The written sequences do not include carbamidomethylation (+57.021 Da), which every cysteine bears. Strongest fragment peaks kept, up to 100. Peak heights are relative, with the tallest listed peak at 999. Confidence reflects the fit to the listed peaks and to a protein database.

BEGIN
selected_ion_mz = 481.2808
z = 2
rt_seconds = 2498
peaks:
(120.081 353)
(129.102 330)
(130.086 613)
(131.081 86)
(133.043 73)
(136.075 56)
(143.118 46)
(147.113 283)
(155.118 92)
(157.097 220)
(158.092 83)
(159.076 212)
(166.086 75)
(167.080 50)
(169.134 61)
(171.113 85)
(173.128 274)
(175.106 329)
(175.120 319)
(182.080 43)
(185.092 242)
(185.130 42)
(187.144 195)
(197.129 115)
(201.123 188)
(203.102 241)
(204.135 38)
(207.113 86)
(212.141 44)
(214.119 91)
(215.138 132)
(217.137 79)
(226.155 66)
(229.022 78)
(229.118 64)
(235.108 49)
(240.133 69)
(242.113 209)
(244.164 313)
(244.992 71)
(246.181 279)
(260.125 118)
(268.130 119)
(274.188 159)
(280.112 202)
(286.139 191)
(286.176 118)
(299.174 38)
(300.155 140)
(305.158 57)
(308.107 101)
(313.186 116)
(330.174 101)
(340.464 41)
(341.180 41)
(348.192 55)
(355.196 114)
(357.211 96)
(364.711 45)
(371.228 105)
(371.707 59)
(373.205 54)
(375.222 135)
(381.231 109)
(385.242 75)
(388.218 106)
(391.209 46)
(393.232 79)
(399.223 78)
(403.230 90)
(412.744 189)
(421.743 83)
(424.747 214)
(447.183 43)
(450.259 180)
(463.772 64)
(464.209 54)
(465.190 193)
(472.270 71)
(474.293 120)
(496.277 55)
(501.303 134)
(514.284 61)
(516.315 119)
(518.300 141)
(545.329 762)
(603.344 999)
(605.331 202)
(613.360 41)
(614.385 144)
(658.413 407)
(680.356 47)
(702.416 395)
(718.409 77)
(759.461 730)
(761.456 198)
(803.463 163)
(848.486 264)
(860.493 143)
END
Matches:
1. TTTIAVEVK (99%)
Precursor error: -2.2 ppm; Taxon: Homo sapiens; Stretches of unproven order: none
Fragment ions: 129.102: y1-H2O | 130.086: y1-NH3 | 147.113: y1 | 175.106: a2 | 185.092: b2-H2O | 203.102: b2 | 246.181: y2 | 286.139: b3-H2O | 286.176: TIA internal | 300.155: AVE internal | 357.211: y3-H2O | 371.228: y7-H2O 2+ | 375.222: y3 | 385.242: TIAV internal | 399.223: b4-H2O | 474.293: y4 | 545.329: y5 | 658.413: y6 | 759.461: y7
Likely interfering peptide: TGTVSLEVR/2 at m/z 481.27, with 159.076: b2 | 175.120: y1 | 260.125: b3 | 274.188: y2 | 403.230: y3 | 516.315: y4 | 603.344: y5 | 702.416: y6 | 803.463: y7

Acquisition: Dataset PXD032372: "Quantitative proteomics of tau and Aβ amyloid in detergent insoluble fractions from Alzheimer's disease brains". Material from Homo sapiens was analysed. Conditions of this sample: material: frontal cortex; clinical group: Alzheimer's disease. Proteolytic enzyme: trypsin. Instrument = Orbitrap Eclipse; fragmentation = HCD.